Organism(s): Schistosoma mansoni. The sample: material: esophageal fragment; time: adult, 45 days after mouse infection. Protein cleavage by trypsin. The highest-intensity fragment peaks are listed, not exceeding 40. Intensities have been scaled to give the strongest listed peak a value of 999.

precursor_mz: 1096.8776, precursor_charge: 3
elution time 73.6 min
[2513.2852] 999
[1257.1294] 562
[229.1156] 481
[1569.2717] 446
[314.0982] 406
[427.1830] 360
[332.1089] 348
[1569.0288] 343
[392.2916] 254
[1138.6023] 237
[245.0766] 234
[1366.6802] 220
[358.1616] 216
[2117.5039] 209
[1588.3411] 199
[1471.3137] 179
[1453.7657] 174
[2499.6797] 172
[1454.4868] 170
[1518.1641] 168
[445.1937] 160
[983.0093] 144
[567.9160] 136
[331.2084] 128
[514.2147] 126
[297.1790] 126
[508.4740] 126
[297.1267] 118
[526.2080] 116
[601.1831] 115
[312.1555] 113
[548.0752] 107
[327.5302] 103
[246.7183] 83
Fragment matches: 331.2084 is y(3) +VGR; 1138.6023 is y(10); 2513.2852 is y(23); 229.1156 is b(2) +LD; 358.1616 is b(3) +E; 445.1937 is b(4) +S; 427.1830 is b(4)-H2O; 314.0982 is DES-H2O internal; 332.1089 is DES internal
Proposed peptide: LDESLSMPSAYVIEATEASRPNAPWIEVGR
Conf.: tentative
Also possible: nothing close
Observed mass: 3287.611 Da